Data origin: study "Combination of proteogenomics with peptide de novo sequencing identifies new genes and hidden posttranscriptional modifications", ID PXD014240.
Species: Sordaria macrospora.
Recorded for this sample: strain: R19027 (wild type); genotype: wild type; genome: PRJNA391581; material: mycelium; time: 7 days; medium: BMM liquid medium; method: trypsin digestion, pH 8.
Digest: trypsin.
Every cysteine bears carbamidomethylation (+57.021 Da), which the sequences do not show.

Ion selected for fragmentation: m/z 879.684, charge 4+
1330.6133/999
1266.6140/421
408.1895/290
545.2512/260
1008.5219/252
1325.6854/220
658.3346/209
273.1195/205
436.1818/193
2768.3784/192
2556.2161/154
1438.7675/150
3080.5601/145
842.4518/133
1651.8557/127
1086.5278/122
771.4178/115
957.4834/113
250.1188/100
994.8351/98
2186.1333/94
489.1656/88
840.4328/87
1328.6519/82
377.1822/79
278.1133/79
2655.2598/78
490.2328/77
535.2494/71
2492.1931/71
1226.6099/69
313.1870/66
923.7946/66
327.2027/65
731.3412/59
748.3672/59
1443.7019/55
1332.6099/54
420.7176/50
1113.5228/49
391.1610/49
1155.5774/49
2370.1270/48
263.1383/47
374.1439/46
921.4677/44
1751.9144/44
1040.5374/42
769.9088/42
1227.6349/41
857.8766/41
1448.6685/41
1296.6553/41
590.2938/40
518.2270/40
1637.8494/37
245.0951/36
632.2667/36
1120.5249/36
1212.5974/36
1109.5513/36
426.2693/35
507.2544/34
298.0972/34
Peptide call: SANYVNVIVADKQEHLQYLPM(+15.99)EDAIIHCTK (confidence 90%)
Formula: C154H243N41O49S2
Explained intensity: 71%
Bonds covered: 16 of 29
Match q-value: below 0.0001
Observed mass: 3514.707 Da
Residues whose order the peaks leave open: S1-N3, N6-V7, A10-D11, K12-Y18, P20-M21, C28-K30
Ion assignments: 408.19 is y3 | 545.25 is y4 | 658.33 is y5 | 771.42 is y6 | 842.45 is y7 | 957.48 is y8 | 1086.53 is y9 | 1330.61 is y11 | 1443.70 is y12 | 2370.13 is y19 | 2556.22 is y21 | 2655.26 is y22 | 2768.38 is y23 | 3080.56 is y26 | 273.12 is b3 | 436.18 is b4 | 535.25 is b5 | 748.37 is b7 | 2186.13 is b19 | 391.16 is y3-NH3 | 1266.61 is y11-CH4SO | 518.23 is b5-NH3 | 632.27 is b6-NH3 | 731.34 is b7-NH3 | 1328.65 is b23-H2O++ | 507.25 is a5 | 245.10 is PM(+15.99) internal | 250.12 is NY-CO internal | 263.14 is YV internal | 278.11 is NY internal | 298.10 is HC internal | 313.19 is VNV internal | 327.20 is NVI internal | 377.18 is NYV internal | 426.27 is VNVI internal | 489.17 is PM(+15.99)ED internal